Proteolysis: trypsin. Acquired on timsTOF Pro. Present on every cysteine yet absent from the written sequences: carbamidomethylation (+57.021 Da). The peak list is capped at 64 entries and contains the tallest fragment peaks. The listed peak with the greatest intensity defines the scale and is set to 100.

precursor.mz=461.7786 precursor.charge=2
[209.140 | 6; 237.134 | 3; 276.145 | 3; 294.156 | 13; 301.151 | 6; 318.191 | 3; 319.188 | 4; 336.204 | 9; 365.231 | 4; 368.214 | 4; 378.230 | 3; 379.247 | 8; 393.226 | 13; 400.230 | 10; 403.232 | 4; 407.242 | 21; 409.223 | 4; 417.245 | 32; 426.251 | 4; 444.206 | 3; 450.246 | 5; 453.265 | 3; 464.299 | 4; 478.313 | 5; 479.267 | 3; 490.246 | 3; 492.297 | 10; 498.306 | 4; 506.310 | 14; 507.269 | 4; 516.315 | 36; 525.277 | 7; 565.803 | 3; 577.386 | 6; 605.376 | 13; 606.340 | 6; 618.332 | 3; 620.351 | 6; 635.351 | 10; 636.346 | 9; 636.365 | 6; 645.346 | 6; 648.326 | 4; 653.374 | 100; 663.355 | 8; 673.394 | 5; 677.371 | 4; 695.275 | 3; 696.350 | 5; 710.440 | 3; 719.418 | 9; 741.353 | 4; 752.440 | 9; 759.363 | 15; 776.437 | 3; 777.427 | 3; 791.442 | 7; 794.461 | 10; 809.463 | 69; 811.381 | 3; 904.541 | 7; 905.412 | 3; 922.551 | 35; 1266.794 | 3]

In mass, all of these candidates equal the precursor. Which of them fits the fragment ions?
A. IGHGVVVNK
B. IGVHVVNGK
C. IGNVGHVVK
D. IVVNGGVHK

The answer is B.

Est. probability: 99%
Annotated peaks: 209.14 internal VH-CO, 237.13 internal VH, 294.16 internal GVH, 301.15 y3-NH3, 336.20 internal VHV, 368.21 y7-NH3 2+, 379.25 a4, 393.23 internal GVHV, 407.24 b4, 417.25 y4, 450.25 internal HVVN, 453.27 precursor-NH3 2+, 478.31 a5, 506.31 b5, 516.32 y5, 577.39 a6, 605.38 b6, 636.35 y6-NH3, 653.37 y6, 719.42 b7, 752.44 y7, 776.44 b8, 809.46 y8, 922.55 precursor